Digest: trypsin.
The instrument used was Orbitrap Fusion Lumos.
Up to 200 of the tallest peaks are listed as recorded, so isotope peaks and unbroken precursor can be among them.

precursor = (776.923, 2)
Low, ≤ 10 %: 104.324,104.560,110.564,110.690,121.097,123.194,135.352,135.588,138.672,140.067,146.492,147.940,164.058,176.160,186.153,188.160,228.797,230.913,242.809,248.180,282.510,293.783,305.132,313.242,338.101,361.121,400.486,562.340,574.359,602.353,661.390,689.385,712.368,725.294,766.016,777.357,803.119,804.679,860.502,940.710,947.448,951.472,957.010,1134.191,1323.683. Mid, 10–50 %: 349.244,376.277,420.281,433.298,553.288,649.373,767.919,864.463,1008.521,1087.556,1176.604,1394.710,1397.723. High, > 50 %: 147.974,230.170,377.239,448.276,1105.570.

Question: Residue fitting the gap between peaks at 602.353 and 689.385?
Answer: The spacing comes out at 87.032. That corresponds to serine (S), residue mass 87.032.

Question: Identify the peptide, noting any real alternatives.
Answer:
  [TMT6plex]-FAPGSSQSEGK[TMT6plex] - 0.99

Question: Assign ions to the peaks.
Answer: 230.170: tag ion, 349.244: a1, 376.277: y1, 377.239: b1, 420.281: a2, 433.298: y2, 448.276: b2, 553.288: y9^2, 562.340: y3, 574.359: a4, 602.353: b4, 649.373: y4, 661.390: a5, 689.385: b5, 767.919: prec-H2O^2, 864.463: y6, 1008.521: y8, 1087.556: y9-H2O, 1105.570: y9, 1176.604: y10

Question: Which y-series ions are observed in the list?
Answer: y1, y2, y3, y4, y6, y8, y9 and y10.